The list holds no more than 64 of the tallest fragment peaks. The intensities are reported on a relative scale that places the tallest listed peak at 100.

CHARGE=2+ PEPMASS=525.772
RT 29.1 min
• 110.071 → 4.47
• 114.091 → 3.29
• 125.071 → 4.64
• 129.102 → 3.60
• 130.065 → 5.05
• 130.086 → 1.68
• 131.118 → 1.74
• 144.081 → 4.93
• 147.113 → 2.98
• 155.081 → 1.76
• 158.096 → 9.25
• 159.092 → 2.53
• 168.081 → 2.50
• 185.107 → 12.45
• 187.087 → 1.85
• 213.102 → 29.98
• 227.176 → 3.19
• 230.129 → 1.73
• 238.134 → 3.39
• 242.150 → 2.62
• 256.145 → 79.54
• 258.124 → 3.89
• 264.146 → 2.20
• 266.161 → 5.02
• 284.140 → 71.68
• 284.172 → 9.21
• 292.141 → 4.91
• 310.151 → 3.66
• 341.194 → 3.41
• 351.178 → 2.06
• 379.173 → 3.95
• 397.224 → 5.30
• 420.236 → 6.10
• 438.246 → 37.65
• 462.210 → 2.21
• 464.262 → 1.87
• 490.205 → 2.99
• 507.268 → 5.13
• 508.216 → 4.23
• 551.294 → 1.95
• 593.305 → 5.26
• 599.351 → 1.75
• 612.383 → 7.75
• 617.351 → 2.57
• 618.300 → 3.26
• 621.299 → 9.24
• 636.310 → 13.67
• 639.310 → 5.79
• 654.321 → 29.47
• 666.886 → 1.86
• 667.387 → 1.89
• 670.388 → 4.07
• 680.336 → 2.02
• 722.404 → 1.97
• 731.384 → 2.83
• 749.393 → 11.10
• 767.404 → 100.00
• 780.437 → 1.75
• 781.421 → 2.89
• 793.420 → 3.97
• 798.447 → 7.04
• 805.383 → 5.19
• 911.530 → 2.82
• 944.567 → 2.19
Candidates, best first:
  (+26.02)-AWLESPGHK (85%)
Modifications: an acetaldehyde adduct on the N-terminus; Calculated monoisotopic mass: 1049.5294 Da; Share of listed intensity explained: 68%; Backbone bonds with an ion: 6 of 8; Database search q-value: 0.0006; Residues the ladder does not order: A1-W2, E4-S5
Annotated peaks:
147.11,y1+
284.17,y2+
341.19,y3+
438.25,y4+
654.32,y6+
767.40,y7+
284.14,b2+
397.22,b3+
129.10,y1-H2O+
130.09,y1-NH3+
266.16,y2-H2O+
420.24,y4-H2O+
507.27,y5-H2O+
636.31,y6-H2O+
749.39,y7-H2O+
256.15,a2+
155.08,int(PG)
292.14,int(PGH)
379.17,int(SPGH)
110.07,imm H
159.09,imm W

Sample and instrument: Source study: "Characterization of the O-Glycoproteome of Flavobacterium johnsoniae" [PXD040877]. organism=Flavobacterium johnsoniae UW101. Proteolysis: trypsin. Which instrument? Orbitrap Fusion Lumos.